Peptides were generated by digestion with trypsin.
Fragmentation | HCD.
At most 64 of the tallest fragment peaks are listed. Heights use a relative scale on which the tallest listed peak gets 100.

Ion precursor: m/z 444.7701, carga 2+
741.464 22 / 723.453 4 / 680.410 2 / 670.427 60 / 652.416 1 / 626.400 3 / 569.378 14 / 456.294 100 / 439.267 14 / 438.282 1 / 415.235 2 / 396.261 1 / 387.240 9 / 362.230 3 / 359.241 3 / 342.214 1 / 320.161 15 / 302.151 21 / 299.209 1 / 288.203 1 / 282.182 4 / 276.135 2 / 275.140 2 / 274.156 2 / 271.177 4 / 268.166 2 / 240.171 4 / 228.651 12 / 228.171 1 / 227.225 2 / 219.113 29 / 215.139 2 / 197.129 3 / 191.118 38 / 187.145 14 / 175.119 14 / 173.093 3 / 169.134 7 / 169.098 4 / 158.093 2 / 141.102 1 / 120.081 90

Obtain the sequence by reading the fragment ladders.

Precursor neutral mass is 887.526 Da (m/z 444.7701, charge state 2+).

y series, C-terminal end first, starting from the mass of water plus a proton (19.018):
y1 175.119: +156.101 = R
y2 288.203: +113.084 = L/I
y3 359.241: +71.038 = A
y4 456.294: +97.053 = P
y5 569.378: +113.084 = L/I
y6 670.427: +101.049 = T
y7 741.464: +71.037 = A
From the end of the y ladder to the whole peptide (MH+): 147.07 = F

b series, N-terminal end first, starting from the mass of a proton (1.007):
b2 219.113: +218.106 = a mass that would fit A + F
b3 320.161: +101.048 = T

Record: peptide FATIPALR, matched; mass 887.523 Da, calculated. The ladders do not distinguish L from I.

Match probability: 0.99
Labelled peaks: 120.081 is Imm-F, 141.102 is PA-28 internal, 158.093 is y(1)-17, 169.098 is PA internal, 173.093 is AT internal, 175.119 is y(1), 187.145 is TI-28 internal, 191.118 is a(2), 197.129 is TI-18 internal, 215.139 is TI internal, 219.113 is b(2), 228.651 is y(4)^2, 271.177 is y(2)-17, 282.182 is IPA internal, 288.203 is y(2), 302.151 is b(3)-18, 320.161 is b(3), 342.214 is y(3)-17, 359.241 is y(3), 362.230 is y(7)-18^2, 415.235 is b(4)-18, 438.282 is y(4)-18, 439.267 is y(4)-17, 456.294 is y(4), 569.378 is y(5), 652.416 is y(6)-18, 670.427 is y(6), 723.453 is y(7)-18, 741.464 is y(7)